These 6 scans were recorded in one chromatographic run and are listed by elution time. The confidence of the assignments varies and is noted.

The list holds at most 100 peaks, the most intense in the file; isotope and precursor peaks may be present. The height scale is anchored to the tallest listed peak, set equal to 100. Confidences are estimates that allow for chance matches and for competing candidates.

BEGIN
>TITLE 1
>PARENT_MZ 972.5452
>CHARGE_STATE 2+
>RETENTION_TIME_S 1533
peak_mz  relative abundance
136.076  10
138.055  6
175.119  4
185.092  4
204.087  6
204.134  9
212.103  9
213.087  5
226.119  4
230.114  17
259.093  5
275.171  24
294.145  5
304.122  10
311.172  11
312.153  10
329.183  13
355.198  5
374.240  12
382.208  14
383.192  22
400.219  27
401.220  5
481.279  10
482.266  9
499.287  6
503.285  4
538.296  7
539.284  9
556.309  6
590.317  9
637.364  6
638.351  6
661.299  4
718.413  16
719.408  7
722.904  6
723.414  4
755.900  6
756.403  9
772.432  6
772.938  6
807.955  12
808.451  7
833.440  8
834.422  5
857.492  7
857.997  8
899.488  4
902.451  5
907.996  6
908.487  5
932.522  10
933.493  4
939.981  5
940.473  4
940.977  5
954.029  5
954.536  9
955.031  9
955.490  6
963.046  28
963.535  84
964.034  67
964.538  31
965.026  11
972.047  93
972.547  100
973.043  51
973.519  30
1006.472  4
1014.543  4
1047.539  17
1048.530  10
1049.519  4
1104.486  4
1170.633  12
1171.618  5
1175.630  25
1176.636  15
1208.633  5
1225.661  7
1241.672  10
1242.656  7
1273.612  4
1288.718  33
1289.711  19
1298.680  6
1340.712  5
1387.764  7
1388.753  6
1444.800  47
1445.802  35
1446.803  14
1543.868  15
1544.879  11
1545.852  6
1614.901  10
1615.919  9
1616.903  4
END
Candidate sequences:
1. QTVAVGVIKDVDKSEVAGK via the M+1 peak: high, 99%
Bonds covered: 15 of 18 | Precursor neutral mass: 1943.076 Da (M+1 peak)
Fragment ions: [(204.134, "y2"), (212.103, "b2-H2O"), (213.087, "b2-NH3"), (230.114, "b2"), (275.171, "y3"), (311.172, "b3-H2O"), (312.153, "b3-NH3"), (329.183, "b3"), (374.240, "y4"), (382.208, "b4-H2O"), (383.192, "b4-NH3"), (400.219, "b4"), (401.220, "b4 isotope"), (481.279, "b5-H2O"), (482.266, "b5-NH3"), (499.287, "b5"), (503.285, "y5"), (538.296, "b6-H2O"), (539.284, "b6-NH3"), (556.309, "b6"), (590.317, "y6"), (637.364, "b7-H2O"), (638.351, "b7-NH3"), (718.413, "y7"), (722.904, "y14++"), (772.432, "y15++"), (772.938, "y15++ isotope"), (807.955, "y16++"), (808.451, "y16++ isotope"), (833.440, "y8"), (857.492, "y17++"), (857.997, "y17++ isotope"), (963.046, "p-H2O++"), (963.535, "p-NH3++"), (964.034, "p-NH3++ isotope"), (964.538, "p-NH3++ 2nd isotope"), (972.047, "p++"), (972.547, "p++ isotope"), (973.043, "p++ 2nd isotope"), (1047.539, "y10"), (1175.630, "y11"), (1176.636, "y11 isotope"), (1288.718, "y12"), (1289.711, "y12 isotope"), (1387.764, "y13"), (1444.800, "y14"), (1445.802, "y14 isotope"), (1446.803, "y14 2nd isotope"), (1543.868, "y15"), (1544.879, "y15 isotope"), (1614.901, "y16")]

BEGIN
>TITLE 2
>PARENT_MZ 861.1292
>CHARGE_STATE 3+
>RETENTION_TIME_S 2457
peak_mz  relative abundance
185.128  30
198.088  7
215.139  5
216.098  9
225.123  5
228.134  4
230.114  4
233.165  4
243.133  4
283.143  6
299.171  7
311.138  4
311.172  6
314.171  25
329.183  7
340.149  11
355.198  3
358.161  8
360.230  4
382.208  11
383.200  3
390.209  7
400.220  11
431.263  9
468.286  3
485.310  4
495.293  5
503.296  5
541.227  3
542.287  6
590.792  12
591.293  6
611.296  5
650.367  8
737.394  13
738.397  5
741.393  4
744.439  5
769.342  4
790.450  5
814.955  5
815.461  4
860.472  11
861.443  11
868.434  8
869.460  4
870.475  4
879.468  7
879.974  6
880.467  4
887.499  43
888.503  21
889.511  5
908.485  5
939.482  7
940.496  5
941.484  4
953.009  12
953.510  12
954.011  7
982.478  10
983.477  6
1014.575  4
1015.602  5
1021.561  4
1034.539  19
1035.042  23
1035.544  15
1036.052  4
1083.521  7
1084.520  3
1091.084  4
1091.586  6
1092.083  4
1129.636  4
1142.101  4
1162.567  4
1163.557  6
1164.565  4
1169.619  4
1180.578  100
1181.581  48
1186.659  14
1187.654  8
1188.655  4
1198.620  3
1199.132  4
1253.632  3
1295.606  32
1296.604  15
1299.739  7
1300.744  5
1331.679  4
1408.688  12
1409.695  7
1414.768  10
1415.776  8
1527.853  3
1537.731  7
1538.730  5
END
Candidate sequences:
1. ALNTLYFETIDLGNKPPYVANVK via the M+1 peak: high, 99%
Bonds covered: 17 of 22 | Precursor neutral mass: 2580.366 Da (M+1 peak)
Fragment ions: [(185.128, "b2"), (299.171, "b3"), (311.172, "int(LNT-H2O)"), (329.183, "int(LNT)"), (360.230, "y3"), (382.208, "b4-H2O"), (400.220, "b4"), (431.263, "y4"), (495.293, "b5-H2O"), (541.227, "int(YFET)"), (650.367, "y12++"), (790.450, "y7"), (814.955, "y15++"), (815.461, "y15++ isotope"), (870.475, "y8-NH3"), (879.468, "y16++"), (879.974, "y16++ isotope"), (887.499, "y8"), (888.503, "y8 isotope"), (889.511, "y8 2nd isotope"), (953.009, "y17++"), (953.510, "y17++ isotope"), (954.011, "y17++ 2nd isotope"), (1015.602, "y9"), (1034.539, "y18++"), (1035.042, "y18++ isotope"), (1035.544, "y18++ 2nd isotope"), (1036.052, "y18++ 3rd isotope"), (1091.084, "y19++"), (1091.586, "y19++ isotope"), (1092.083, "y19++ 2nd isotope"), (1129.636, "y10"), (1169.619, "y11-NH3"), (1186.659, "y11"), (1187.654, "y11 isotope"), (1188.655, "y11 2nd isotope"), (1198.620, "y21++"), (1199.132, "y21++ isotope"), (1299.739, "y12"), (1300.744, "y12 isotope"), (1414.768, "y13"), (1415.776, "y13 isotope"), (1527.853, "y14")]

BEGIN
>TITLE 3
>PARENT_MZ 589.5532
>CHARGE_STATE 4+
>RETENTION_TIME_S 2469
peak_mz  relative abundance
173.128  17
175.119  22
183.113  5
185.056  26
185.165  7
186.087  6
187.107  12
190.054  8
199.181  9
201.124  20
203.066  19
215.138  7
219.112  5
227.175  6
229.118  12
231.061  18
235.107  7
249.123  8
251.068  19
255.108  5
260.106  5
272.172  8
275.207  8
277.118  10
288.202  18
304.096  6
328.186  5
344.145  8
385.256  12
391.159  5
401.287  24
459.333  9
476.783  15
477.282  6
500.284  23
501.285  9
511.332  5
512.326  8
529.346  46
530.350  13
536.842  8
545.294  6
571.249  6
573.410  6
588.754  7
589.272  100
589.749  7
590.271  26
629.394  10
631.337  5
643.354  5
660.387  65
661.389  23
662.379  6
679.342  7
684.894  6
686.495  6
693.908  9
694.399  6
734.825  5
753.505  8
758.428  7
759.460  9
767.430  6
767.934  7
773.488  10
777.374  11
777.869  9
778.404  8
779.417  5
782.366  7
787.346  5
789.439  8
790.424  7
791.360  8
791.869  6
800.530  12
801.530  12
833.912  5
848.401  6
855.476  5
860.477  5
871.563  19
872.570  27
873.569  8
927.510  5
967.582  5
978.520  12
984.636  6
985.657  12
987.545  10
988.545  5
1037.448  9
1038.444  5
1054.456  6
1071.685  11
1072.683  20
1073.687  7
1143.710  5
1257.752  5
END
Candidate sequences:
1. LDDAKEDSYKDSTLIMQLLR via the M+1 peak: high, 99%
Bonds covered: 11 of 19 | Precursor neutral mass: 2354.184 Da (M+1 peak)
Fragment ions: [(175.119, "y1"), (201.124, "a2"), (229.118, "b2"), (288.202, "y2"), (344.145, "b3"), (401.287, "y3"), (511.332, "y4-H2O"), (529.346, "y4"), (530.350, "y4 isotope"), (643.354, "y5-NH3"), (660.387, "y5"), (661.389, "y5 isotope"), (734.825, "b13++"), (782.366, "b14-H2O++"), (787.346, "b7"), (791.360, "b14++"), (791.869, "b14++ isotope"), (1037.448, "b9"), (1038.444, "b9 isotope")]

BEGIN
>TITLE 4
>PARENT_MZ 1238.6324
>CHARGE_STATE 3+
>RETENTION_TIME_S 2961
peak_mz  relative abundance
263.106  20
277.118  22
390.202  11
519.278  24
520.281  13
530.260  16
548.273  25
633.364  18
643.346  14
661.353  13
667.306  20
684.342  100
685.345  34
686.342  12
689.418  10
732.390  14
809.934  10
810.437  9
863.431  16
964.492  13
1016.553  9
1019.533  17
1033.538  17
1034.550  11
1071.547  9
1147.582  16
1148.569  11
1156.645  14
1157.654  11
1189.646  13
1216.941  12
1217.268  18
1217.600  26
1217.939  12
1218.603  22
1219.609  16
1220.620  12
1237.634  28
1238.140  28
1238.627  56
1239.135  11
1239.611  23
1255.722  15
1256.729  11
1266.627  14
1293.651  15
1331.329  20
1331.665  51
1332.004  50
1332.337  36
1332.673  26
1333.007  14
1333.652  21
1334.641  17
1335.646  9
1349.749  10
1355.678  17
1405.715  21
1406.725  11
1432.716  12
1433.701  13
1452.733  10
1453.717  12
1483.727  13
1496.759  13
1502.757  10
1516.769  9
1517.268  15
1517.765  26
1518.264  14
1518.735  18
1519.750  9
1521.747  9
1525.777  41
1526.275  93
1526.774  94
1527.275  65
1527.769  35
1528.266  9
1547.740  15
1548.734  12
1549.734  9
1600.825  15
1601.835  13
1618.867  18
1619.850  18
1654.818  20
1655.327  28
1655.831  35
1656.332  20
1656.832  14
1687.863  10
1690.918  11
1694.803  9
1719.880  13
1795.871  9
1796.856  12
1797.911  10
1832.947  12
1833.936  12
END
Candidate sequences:
1. FELTGIP[Oxidation]PAPRGVPQIEVTFDVDANGIMNVSAVDK via the M+1 peak: very low, 25%
2. FELTGIPP[Oxidation]APRGVPQIEVTFDVDANGIMNVSAVDK via the M+1 peak: very low, 25%
3. FELTGIPPAP[Oxidation]RGVPQIEVTFDVDANGIMNVSAVDK via the M+1 peak: very low, 25%
4. FELTGIPPAPRGVP[Oxidation]QIEVTFDVDANGIMNVSAVDK via the M+1 peak: very low, 20%
Precursor neutral mass: 3712.875 Da (M+1 peak)
Fragment ions (best match): [(277.118, "b2"), (390.202, "b3"), (519.278, "y5"), (520.281, "a5"), (530.260, "b5-H2O"), (548.273, "b5"), (633.364, "a6"), (643.346, "b6-H2O"), (661.353, "b6"), (732.390, "y7"), (863.431, "y8"), (1033.538, "y10"), (1034.550, "y10 isotope"), (1147.582, "y11"), (1333.652, "y13"), (1432.716, "y14"), (1547.740, "y15"), (1548.734, "y15 isotope"), (1549.734, "y15 2nd isotope"), (1694.803, "y16"), (1795.871, "y17")]

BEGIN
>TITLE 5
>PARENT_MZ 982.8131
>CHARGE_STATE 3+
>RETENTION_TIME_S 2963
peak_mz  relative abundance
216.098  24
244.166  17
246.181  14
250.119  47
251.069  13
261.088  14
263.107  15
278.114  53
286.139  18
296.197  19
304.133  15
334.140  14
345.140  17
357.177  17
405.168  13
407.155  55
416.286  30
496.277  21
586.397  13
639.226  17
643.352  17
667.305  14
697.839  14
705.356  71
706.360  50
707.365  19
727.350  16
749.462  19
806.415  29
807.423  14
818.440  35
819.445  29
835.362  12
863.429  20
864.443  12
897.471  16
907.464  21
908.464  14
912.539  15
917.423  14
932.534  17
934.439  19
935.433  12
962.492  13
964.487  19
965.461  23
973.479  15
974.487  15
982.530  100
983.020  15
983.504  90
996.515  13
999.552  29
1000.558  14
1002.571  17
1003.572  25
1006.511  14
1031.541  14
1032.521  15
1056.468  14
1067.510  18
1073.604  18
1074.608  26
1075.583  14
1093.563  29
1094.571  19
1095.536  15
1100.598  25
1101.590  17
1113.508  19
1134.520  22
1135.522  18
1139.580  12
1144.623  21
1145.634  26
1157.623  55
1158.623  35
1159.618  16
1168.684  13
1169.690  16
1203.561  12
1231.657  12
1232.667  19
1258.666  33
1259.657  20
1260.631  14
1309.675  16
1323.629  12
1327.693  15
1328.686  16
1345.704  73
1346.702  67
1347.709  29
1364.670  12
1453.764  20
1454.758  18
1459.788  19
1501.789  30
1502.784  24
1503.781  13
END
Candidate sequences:
1. NYEMTPVVAEFYGVSTGTSYYAVAVVK via the M+1 peak: high, 99%
Bonds covered: 15 of 26 | Protein match: Transferrin-like domain-containing protein (PMEA_00034045, A0AAU9XZC4) | Precursor neutral mass: 2945.417 Da (M+1 peak)
Fragment ions: [(246.181, "y2"), (250.119, "a2"), (261.088, "b2-NH3"), (278.114, "b2"), (296.197, "int(PVV)"), (407.155, "b3"), (416.286, "y4"), (496.277, "int(PVVAE)"), (586.397, "y6"), (749.462, "y7"), (835.362, "b7"), (897.471, "y17-H2O++"), (917.423, "b8-NH3"), (934.439, "b8"), (962.492, "y18-NH3++"), (999.552, "y9"), (1000.558, "y9 isotope"), (1006.511, "y19++"), (1100.598, "y10"), (1134.520, "b10"), (1135.522, "b10 isotope"), (1157.623, "y11"), (1158.623, "y11 isotope"), (1159.618, "y11 2nd isotope"), (1258.666, "y12"), (1327.693, "y13-H2O"), (1328.686, "y13-NH3"), (1345.704, "y13"), (1346.702, "y13 isotope"), (1347.709, "y13 2nd isotope"), (1501.789, "y15"), (1502.784, "y15 isotope"), (1503.781, "y15 2nd isotope")]

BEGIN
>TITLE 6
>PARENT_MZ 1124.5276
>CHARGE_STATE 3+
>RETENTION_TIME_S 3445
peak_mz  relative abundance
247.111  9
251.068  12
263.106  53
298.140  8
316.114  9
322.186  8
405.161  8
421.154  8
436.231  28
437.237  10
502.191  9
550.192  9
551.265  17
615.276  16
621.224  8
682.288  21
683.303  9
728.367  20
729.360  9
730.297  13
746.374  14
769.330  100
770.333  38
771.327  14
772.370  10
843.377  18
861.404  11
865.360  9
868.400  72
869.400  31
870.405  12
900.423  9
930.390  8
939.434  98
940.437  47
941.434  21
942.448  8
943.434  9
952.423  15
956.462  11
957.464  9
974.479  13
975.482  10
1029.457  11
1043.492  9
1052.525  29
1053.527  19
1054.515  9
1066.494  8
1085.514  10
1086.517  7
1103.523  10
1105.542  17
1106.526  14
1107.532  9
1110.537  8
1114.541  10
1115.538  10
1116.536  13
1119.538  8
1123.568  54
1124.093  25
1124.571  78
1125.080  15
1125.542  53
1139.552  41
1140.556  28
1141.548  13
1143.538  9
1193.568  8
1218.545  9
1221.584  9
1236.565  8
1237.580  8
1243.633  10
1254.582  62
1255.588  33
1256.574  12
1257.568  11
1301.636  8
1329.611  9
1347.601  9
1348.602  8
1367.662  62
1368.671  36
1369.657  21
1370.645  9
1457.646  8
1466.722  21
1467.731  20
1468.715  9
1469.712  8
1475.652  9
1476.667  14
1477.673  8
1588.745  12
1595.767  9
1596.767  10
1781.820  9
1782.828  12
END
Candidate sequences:
1. EKM[Oxidation]DLIDLEDEQIDAEVLDSLAVSMDNFR via the M+2 peak: high, 99%
Bonds covered: 21 of 28 | Precursor neutral mass: 3370.561 Da (M+2 peak)
Fragment ions: [(316.114, "int(DAE)"), (322.186, "y2"), (436.231, "y3"), (437.237, "y3 isotope"), (502.191, "b4-H2O"), (551.265, "y4"), (615.276, "b5-H2O"), (682.288, "y5"), (728.367, "b6-H2O"), (729.360, "b6-NH3"), (746.374, "b6"), (769.330, "y6"), (770.333, "y6 isotope"), (843.377, "b7-H2O"), (861.404, "b7"), (868.400, "y7"), (869.400, "y7 isotope"), (870.405, "y7 2nd isotope"), (939.434, "y8"), (940.437, "y8 isotope"), (941.434, "y8 2nd isotope"), (943.434, "b16-H2O++"), (952.423, "b16++"), (956.462, "b8-H2O"), (957.464, "b8-H2O isotope"), (974.479, "b8"), (975.482, "b8 isotope"), (1052.525, "y9"), (1053.527, "y9 isotope"), (1085.514, "b9-H2O"), (1086.517, "b9-H2O isotope"), (1103.523, "b9"), (1139.552, "y10"), (1140.556, "y10 isotope"), (1218.545, "b10"), (1236.565, "y11-H2O"), (1254.582, "y11"), (1255.588, "y11 isotope"), (1329.611, "b11-H2O"), (1347.601, "b11"), (1348.602, "b11 isotope"), (1367.662, "y12"), (1368.671, "y12 isotope"), (1457.646, "b12-H2O"), (1466.722, "y13"), (1467.731, "y13 isotope"), (1475.652, "b12"), (1476.667, "b12 isotope"), (1477.673, "b12 2nd isotope"), (1588.745, "b13"), (1595.767, "y14"), (1596.767, "y14 isotope"), (1781.820, "y16"), (1782.828, "y16 isotope")]

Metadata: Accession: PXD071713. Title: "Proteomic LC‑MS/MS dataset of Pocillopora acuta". Organism of origin: Pocillopora acuta. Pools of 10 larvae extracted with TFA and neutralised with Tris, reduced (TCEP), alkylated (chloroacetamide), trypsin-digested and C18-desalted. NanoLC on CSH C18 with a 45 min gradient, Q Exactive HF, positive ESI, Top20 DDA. Sample conditions: material: whole larvae (pool of 10); time: planula larva. Proteolysis was carried out with trypsin. Which instrument and fragmentation? Q Exactive HF and HCD.